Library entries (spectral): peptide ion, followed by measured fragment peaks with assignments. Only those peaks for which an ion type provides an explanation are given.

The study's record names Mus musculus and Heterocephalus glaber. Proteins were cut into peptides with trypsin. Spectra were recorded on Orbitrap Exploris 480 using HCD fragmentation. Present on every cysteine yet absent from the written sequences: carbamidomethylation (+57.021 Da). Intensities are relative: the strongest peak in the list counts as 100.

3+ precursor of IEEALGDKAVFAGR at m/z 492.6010
(112.088,5) "immonium R-NH3"
(120.081,8) "immonium F"
(158.092,5) "y1-NH3"
(173.092,9) "internal EA-CO"
(175.120,13) "y1"
(201.088,26) "internal EA"
(215.114,7) "y2-NH3"
(215.139,68) "a2"
(231.099,10) "internal EE-CO"
(232.141,6) "y2"
(241.081,6) "internal EE-H2O"
(243.134,43) "b2"
(244.132,8) "internal DK"
(259.093,20) "internal EE"
(301.150,6) "internal GDK"
(303.177,19) "y3"
(312.120,17) "internal EEA-H2O"
(330.130,31) "internal EEA"
(374.728,14) "y7^2+"
(414.238,6) "internal LGDK"
(443.217,5) "b4"
(450.246,75) "y4"
(460.753,25) "y9^2+"
(517.294,50) "y10^2+"
(549.315,63) "y5"
(552.813,45) "y11^2+"
(608.331,31) "y12-H2O^2+"
(617.335,52) "y12^2+"
(620.352,96) "y6"
(672.851,24) "y13-H2O^2+"
(681.854,59) "y13^2+"
(748.447,37) "y7"
(863.479,23) "y8"
(920.496,100) "y9"
(1033.588,21) "y10"
(1104.615,13) "y11"
Probability: 99%

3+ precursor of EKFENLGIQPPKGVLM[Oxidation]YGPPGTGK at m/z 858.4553
(129.102,100) "y1-H2O"
(204.134,26) "y2"
(240.135,85) "b2-H2O"
(258.145,19) "b2"
(391.161,18) "internal FEN"
(405.214,19) "b3"
(459.259,36) "y5"
(534.254,16) "b4"
(556.310,46) "y6"
(592.380,12) "internal PPKGVL"
(613.333,25) "y7"
(725.906,69) "y15-CH4SO^2+"
(743.381,15) "b6-H2O"
(748.904,19) "y15-H2O^2+"
(757.909,81) "y15^2+"
(758.409,87) "y15^2+ isotope"
(776.395,20) "y8"
(813.423,24) "y16-NH3^2+"
(852.450,23) "precursor-H2O^3+"
(874.989,19) "y18-CH4SO^2+"
(875.492,22) "y18-CH4SO^2+ isotope"
(906.990,22) "y18^2+"
(923.430,16) "y9"
(931.502,23) "b8"
(963.538,14) "y19^2+"
(1020.547,14) "y20^2+"
(1041.534,16) "b9-H2O"
(1085.073,18) "y21^2+"
(1158.610,24) "y22^2+"
(1159.113,43) "y22^2+ isotope"
(1192.609,21) "y12"
Probability: 99%

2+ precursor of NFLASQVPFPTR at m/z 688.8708
(120.081,37) "immonium F"
(175.119,14) "y1"
(234.124,63) "a2"
(262.119,42) "b2"
(356.195,13) "y3-NH3"
(358.178,13) "b3-NH3"
(373.218,17) "y3"
(375.201,48) "b3"
(503.264,10) "y4-NH3"
(515.259,11) "b5-H2O"
(617.343,100) "y5"
(716.409,28) "y6"
(844.470,29) "y7"
(931.502,74) "y8"
(1002.539,97) "y9"
(1115.630,58) "y10"
Probability: 99%

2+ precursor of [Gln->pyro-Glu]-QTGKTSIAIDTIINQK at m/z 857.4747
(129.103,61) "y1-H2O"
(147.113,12) "y1"
(186.124,46) "internal GK"
(243.109,19) "internal NQ"
(257.161,18) "y2-H2O"
(258.145,28) "y2-NH3"
(275.173,25) "y2"
(330.167,12) "internal IDT"
(372.190,25) "y3-NH3"
(389.214,91) "y3"
(398.205,23) "b4"
(401.203,11) "internal AIDT"
(443.252,9) "internal IDTI"
(471.256,14) "a5"
(481.241,24) "b5-H2O"
(485.266,12) "y4-NH3"
(499.250,43) "b5"
(499.771,7) "b10^2+"
(502.298,58) "y4"
(550.283,11) "b11^2+"
(568.271,16) "b6-H2O"
(586.283,33) "b6"
(615.379,13) "y5"
(671.378,22) "a7"
(681.360,22) "b7-H2O"
(699.374,22) "b7"
(716.430,30) "y6"
(742.414,12) "y14-H2O^2+"
(752.402,12) "b8-H2O"
(770.410,15) "b8"
(814.445,8) "y7-NH3"
(831.453,49) "y7"
(848.464,9) "precursor-H2O^2+"
(848.966,15) "precursor-NH3^2+"
(883.498,12) "b9"
(944.539,38) "y8"
(998.529,37) "b10"
(1015.579,100) "y9"
(1081.547,18) "b11-H2O"
(1099.571,17) "b11"
(1128.668,28) "y10"
(1194.631,9) "b12-H2O"
(1212.667,14) "b12"
(1215.692,44) "y11"
(1316.751,30) "y12"
(1325.728,10) "b13"
Probability: 99%

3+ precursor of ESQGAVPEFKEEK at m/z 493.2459
(120.081,3) "immonium F"
(129.066,4) "internal GA"
(129.102,23) "y1-H2O"
(130.086,3) "y1-NH3"
(147.113,6) "y1"
(186.087,3) "internal QG"
(189.087,6) "a2"
(198.087,7) "internal SQ-H2O"
(199.072,13) "b2-H2O"
(199.108,7) "internal PE-CO"
(216.098,5) "internal SQ"
(227.103,9) "internal PE"
(228.134,6) "internal GAV"
(257.124,4) "internal QGA"
(258.146,5) "y2-H2O"
(276.154,6) "y2"
(327.131,9) "b3-H2O"
(340.686,4) "y5^2+"
(374.170,4) "internal PEF"
(384.152,12) "b4-H2O"
(387.194,4) "y3-H2O"
(405.204,6) "y3"
(444.726,8) "y7-H2O^2+"
(453.732,100) "y7^2+"
(455.189,3) "b5-H2O"
(502.268,5) "internal PEFK"
(503.266,7) "y8^2+"
(533.295,7) "y4"
(567.296,6) "y10^2+"
(622.812,7) "y11-NH3^2+"
(631.307,9) "internal PEFKE"
(680.362,21) "y5"
(760.350,9) "internal PEFKEE"
(791.398,3) "y6-H2O"
(809.406,15) "y6"
(888.452,3) "y7-H2O"
(906.457,77) "y7"
(1005.523,3) "y8"
Probability: 99%